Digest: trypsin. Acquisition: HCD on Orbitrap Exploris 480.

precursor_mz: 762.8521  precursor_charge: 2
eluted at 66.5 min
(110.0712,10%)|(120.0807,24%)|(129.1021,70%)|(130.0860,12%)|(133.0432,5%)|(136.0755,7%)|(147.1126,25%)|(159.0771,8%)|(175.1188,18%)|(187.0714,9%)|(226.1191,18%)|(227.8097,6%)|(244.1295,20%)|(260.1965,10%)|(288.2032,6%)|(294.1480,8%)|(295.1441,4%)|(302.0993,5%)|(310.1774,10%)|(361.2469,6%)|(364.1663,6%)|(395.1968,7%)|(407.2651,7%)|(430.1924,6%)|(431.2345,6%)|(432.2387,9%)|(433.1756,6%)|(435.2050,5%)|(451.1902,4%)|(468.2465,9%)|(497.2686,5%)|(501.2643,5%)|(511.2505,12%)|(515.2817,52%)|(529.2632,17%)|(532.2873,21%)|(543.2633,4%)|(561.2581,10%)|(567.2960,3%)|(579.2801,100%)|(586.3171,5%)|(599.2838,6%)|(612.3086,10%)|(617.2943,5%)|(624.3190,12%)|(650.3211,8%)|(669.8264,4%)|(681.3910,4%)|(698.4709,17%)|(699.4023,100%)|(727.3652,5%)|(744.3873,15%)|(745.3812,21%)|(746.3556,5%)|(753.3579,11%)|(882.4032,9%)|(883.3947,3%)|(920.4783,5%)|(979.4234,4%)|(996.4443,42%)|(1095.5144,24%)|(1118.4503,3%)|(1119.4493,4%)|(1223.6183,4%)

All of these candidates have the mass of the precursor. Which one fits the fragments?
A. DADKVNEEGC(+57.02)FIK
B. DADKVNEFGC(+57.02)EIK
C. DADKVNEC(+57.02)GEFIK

A: DADKVNEEGC(+57.02)FIK. Matched b and y fragment ions: 17 for A, 13 for B and 15 for C.

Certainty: firm, 99%
Identified fragments: {"imm. F": 120.0807, "y1-H2O": 129.1021, "y1-NH3": 130.0860, "imm. C(cam)": 133.0432, "y1": 147.1126, "a2": 159.0771, "b2": 187.0714, "y2": 260.1965, "b3": 302.0993, "y3": 407.2651, "b4": 430.1924, "a5": 501.2643, "b5-H2O": 511.2505, "b5": 529.2632, "y4": 567.2960, "y10 2+": 612.3086, "y5": 624.3190, "y11 2+": 669.8264, "y6": 753.3579, "y7": 882.4032, "y8-NH3": 979.4234, "y8": 996.4443, "y9": 1095.5144, "b10": 1118.4503, "b10 iso1": 1119.4493, "y10": 1223.6183}